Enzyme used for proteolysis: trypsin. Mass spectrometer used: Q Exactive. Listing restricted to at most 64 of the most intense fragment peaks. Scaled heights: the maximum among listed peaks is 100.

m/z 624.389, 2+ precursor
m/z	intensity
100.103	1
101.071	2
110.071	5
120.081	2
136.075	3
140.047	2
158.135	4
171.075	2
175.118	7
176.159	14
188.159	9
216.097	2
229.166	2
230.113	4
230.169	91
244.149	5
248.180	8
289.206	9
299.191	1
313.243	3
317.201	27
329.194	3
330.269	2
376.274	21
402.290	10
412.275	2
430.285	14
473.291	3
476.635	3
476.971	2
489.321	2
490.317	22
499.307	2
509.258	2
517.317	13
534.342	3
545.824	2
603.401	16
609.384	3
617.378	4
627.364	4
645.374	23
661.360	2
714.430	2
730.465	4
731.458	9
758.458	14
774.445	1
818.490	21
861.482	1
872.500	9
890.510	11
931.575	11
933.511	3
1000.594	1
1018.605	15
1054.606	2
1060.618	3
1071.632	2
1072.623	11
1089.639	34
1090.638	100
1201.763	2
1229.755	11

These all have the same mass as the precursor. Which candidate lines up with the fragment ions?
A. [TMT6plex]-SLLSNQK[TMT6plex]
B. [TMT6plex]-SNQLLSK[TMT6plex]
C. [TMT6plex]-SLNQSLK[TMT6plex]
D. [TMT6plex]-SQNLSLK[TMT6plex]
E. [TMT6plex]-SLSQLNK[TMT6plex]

The peptide is [TMT6plex]-SLSQLNK[TMT6plex] (E). Matched b and y ions per candidate: 6 for A, 4 for B, 6 for C, 4 for D and 12 for E.

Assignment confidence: high
Annotation:
intact tag 230.169
b1 317.201
b4 645.374
y2 490.317
y1 376.274
y5 818.490
y3 603.401
b2 430.285
b5 758.458
b3 517.317
y6 931.575
a2 402.290
b6 872.500
y4 731.458
a1 289.206
a4 617.378
a5 730.465
b4-18 627.364
y2-17 473.291
a3 489.321
y4-17 714.430
b2-18 412.275
imm. Q 101.071
b3-18 499.307